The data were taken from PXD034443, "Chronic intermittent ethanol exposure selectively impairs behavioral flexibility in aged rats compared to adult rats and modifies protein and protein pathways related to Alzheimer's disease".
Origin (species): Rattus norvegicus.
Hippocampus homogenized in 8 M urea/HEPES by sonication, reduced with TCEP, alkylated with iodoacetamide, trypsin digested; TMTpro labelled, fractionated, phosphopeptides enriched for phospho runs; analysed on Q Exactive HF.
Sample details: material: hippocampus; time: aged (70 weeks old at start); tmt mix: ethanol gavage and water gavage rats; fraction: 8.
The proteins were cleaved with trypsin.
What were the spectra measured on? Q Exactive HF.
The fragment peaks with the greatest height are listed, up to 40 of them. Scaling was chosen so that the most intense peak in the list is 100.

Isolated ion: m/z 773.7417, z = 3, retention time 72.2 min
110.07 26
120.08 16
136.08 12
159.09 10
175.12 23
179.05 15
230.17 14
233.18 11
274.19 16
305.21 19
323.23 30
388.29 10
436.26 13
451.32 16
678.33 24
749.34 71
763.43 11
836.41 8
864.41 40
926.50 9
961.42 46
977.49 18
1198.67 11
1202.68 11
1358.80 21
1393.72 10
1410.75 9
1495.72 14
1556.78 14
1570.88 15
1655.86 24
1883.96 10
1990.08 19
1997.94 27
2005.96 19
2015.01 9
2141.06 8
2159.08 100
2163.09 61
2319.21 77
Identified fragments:
175.12: y1
274.19: y2
749.34: y5
961.42: y7
1393.72: y8
1556.78: y9
1655.86: y10
1883.96: y12
436.26: b1
763.43: b4
926.50: b5
1358.80: b6
1570.88: b8
2319.21: p
136.08: Y immonium
159.09: W immonium
305.21: intact tag
Putative peptide: [TMTpro]-MIDVYK[TMTpro]PDWC[Carbamidomethyl]EVR (0.99)
PTMs: a TMTpro tag on the N-terminus, a TMTpro tag on K6 and carbamidomethylation on C10 | Formula: C92[13C]14H165N21[15N]4O28S2 | Calculated monoisotopic mass: 2318.2048 Da | Error: -0.7 ppm | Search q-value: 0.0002 | Source protein: Voltage-dependent T-type calcium channel subunit alpha-1I (Cacna1i, Q9Z0Y8) | Protein positions: 1092-1104 | Organism: Rattus norvegicus | Order not shown by the fragments: I2-D3, P7-D8, W9-E11